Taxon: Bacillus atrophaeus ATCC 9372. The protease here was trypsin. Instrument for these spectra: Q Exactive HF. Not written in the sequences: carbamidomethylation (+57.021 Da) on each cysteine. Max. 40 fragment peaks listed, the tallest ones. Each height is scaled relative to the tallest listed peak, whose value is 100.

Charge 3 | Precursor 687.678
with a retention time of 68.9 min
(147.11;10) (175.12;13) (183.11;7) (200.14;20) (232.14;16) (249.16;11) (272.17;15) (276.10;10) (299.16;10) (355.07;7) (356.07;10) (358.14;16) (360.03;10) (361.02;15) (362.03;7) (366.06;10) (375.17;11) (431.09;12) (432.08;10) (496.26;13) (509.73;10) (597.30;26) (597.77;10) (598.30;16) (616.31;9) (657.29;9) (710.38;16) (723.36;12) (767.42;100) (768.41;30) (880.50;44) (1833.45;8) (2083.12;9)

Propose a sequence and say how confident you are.
1) QVM(+15.99)QLSSNNYLGLTSHPR | confident

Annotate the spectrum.
175.12 -> y1 | 272.17 -> y2 | 496.26 -> y4 | 597.30 -> y5 | 299.16 -> y5(2+) | 710.38 -> y6 | 767.42 -> y7 | 880.50 -> y8 | 723.36 -> y13(2+) | 375.17 -> b3 | 616.31 -> b5 | 358.14 -> b3-NH3 | 598.30 -> b5-H2O | 200.14 -> a2 | 276.10 -> int M(+15.99)Q

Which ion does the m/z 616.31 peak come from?
That's b5 at m/z 616.31, in other words the first 5 residues (QVMQL), charge 1+.

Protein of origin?
8-amino-7-ketopelargonate synthase (BATR1942_06300, A0ABM5LWI7), residues 40 to 57.

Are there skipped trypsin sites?
No.

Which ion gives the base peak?
m/z 767.42 = y7; the last 7 residues (GLTSHPR), charge 1+.